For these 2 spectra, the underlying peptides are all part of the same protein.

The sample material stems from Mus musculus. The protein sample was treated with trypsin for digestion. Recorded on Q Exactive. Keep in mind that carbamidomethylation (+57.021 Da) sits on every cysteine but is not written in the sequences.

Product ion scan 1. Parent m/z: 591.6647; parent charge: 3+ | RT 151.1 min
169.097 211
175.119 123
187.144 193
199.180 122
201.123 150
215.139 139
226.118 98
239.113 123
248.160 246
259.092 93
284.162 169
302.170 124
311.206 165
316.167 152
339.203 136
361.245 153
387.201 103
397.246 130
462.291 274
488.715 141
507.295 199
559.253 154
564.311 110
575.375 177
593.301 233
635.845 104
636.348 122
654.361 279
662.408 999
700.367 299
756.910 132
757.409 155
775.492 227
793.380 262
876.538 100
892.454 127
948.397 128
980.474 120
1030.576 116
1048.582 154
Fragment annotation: 248.160 is y(2)+, 361.245 is y(3)+, 462.291 is y(4)+, 575.375 is y(5)+, 662.408 is y(6)+, 775.492 is y(7)+, 876.538 is y(8)+, 1048.582 is y(10)+, 339.203 is b(4)+, 507.295 is b(6)+, 654.361 is b(7)+, 1030.576 is y(10)-H2O+, 636.348 is b(7)-H2O+, 980.474 is b(11)-H2O+, 311.206 is a(4)+, 169.097 is internal PA, 187.144 is internal TI-CO, 201.123 is internal IS, 215.139 is internal TI, 226.118 is internal GPA, 284.162 is internal TIS-H2O, 302.170 is internal TIS, 316.167 is internal PAF, 387.201 is internal APAF, 559.253 is internal PAFAGD
Call: IGPAPAFAGDTISLTITK, probability 99%

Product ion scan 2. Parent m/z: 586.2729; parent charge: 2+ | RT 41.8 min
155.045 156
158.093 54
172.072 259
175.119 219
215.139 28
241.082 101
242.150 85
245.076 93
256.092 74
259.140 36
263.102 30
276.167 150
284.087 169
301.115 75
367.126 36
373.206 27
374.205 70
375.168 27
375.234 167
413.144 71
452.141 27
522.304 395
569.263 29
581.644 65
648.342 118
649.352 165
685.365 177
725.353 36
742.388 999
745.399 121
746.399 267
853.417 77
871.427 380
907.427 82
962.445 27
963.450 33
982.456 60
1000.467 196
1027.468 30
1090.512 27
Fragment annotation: 175.119 is y(1)+, 276.167 is y(2)+, 375.234 is y(3)+, 522.304 is y(4)+, 685.365 is y(5)+, 742.388 is y(6)+, 871.427 is y(7)+, 1000.467 is y(8)+, 172.072 is b(2)+, 301.115 is b(3)+, 158.093 is y(1)-NH3+, 259.140 is y(2)-NH3+, 853.417 is y(7)-H2O+, 982.456 is y(8)-H2O+, 155.045 is b(2)-NH3+, 284.087 is b(3)-NH3+
Call: GNEEGYFVTR, probability 99%

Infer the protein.
Fibulin-2 (Fbln2, P37889).

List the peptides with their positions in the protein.
IGPAPAFAGDTISLTITK (1143-1160), GNEEGYFVTR (1161-1170).

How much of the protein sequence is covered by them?
28 of 1221 residues (2%).